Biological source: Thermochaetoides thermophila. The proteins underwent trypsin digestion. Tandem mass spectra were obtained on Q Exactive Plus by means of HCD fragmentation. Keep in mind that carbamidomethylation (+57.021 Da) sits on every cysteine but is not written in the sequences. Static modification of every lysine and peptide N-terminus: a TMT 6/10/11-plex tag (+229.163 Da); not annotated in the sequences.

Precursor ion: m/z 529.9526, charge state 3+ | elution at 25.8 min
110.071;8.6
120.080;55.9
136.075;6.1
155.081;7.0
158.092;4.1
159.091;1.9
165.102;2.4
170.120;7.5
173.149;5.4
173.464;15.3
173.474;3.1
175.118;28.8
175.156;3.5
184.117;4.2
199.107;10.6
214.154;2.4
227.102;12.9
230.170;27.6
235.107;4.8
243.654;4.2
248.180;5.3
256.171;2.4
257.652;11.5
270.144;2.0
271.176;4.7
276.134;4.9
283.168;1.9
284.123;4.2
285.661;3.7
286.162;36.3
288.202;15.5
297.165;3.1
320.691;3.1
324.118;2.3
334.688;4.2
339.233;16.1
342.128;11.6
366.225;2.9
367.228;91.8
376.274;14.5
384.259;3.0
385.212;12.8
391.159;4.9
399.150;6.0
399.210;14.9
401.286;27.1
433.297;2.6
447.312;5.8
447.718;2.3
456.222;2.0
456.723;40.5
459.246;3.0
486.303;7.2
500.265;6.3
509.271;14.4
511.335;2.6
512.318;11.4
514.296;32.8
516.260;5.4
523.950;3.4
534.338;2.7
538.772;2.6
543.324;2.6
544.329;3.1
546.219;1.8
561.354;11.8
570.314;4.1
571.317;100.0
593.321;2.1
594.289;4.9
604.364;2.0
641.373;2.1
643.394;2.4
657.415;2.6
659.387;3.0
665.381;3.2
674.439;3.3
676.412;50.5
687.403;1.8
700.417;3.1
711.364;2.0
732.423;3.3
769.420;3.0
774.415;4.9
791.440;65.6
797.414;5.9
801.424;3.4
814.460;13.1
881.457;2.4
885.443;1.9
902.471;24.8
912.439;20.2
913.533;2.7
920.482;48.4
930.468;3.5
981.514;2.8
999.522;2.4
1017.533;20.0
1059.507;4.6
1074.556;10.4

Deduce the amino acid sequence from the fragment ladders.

The precursor at m/z 529.9526, charge 3+, has a neutral mass of 1586.836 Da.

The y-ion series, read from the C-terminus, with a start of 19.018 (water plus a proton):
y1 175.118: +156.100 = R
y2 288.202: +113.084 = L/I
y3 401.286: +113.084 = L/I
y5 676.412: +275.126 = possibly F + Q (order not shown)
y6 791.440: +115.028 = D
y7 920.482: +129.042 = E
y8 1017.533: +97.051 = P
y9 1074.556: +57.023 = G
Interval from the last y ion to the full peptide (MH+): 513.29 = possibly F + H, after taking off the terminal +229.16 (order not shown)

b ions, from the N-terminus, starting at a proton (1.007):
b1 367.228: +366.221 = H with the terminal +229.16
b2 514.296: +147.068 = F
b3 571.317: +57.021 = G
b5 797.414: +226.097 = possibly E + P (order not shown)
b6 912.439: +115.025 = D
b7 1059.507: +147.068 = F

Between the cleavages of b 1059.507 and y 401.286, by the precursor mass: 128.06 = Q

The peptide in the match is HFGPEDFQILR, at 1586.841 Da by calculation. Caveat: nothing in these steps tells L from I.

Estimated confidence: confident
Interpreted peaks:
imm. H: 110.07
imm. F: 120.08
internal GP: 155.08
y1-NH3: 158.09
y1: 175.12
b1++: 184.12
internal PE-CO: 199.11
internal PE: 227.10
tag ion: 230.17
b2++: 257.65
y2-NH3: 271.18
internal FQ: 276.13
internal GPE: 284.12
b3++: 286.16
y2: 288.20
internal PED-H2O: 324.12
b4++: 334.69
a1: 339.23
internal PED: 342.13
b1: 367.23
y3-NH3: 384.26
internal DFQ: 391.16
internal GPED: 399.15
b5++: 399.21
y3: 401.29
b6-H2O++: 447.72
b6++: 456.72
a2: 486.30
y8-H2O++: 500.27
y8++: 509.27
y4-H2O: 511.34
y4-NH3: 512.32
b2: 514.30
p-H2O+++: 523.95
a3: 543.32
b3: 571.32
b8++: 594.29
y5-NH3: 659.39
y5: 676.41
a5: 769.42
y6-NH3: 774.42
y6: 791.44
b5: 797.41
y7-H2O: 902.47
b6: 912.44
y7: 920.48
y8-H2O: 999.52
y8: 1017.53
b7: 1059.51
y9: 1074.56